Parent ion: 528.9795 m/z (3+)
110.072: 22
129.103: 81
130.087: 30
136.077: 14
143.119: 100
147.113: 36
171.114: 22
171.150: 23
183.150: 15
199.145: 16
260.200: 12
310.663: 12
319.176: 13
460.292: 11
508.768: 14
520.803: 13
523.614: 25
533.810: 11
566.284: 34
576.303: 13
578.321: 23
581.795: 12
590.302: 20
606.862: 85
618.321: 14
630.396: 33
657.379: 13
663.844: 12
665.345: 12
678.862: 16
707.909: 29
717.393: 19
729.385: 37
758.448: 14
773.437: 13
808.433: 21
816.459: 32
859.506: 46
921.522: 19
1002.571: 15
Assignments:
147.113  y1
773.437  y6
1002.571  y8
606.862  y10++
657.379  y11++
707.909  y12++
171.114  b2
129.103  y1-H2O
130.087  y1-NH3
143.119  a2
110.072  imm H
136.077  imm Y
Best match: GITTPITKHNYLVK - fairly high
PTMs: none
Explained intensity: 46%
Bond coverage: 6 of 13
Source protein: Acetolactate synthase (DEACI_2360, A0A8S0VX83)
Position in protein: 118-131
Taxon: Acididesulfobacillus acetoxydans
Observed mass: 1583.917 Da

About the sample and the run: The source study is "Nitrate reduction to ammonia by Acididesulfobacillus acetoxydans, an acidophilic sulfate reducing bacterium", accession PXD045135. Origin (species): Acididesulfobacillus acetoxydans. Sample details: strain: DSM 29876; material: cells; medium: anoxic basal medium with glycerol and yeast extract; time: mid-exponential phase; treatment: sulfate as electron acceptor (20 mM sulfate). Proteins were digested with trypsin. Instrument: Orbitrap Exploris 480; fragmentation: HCD.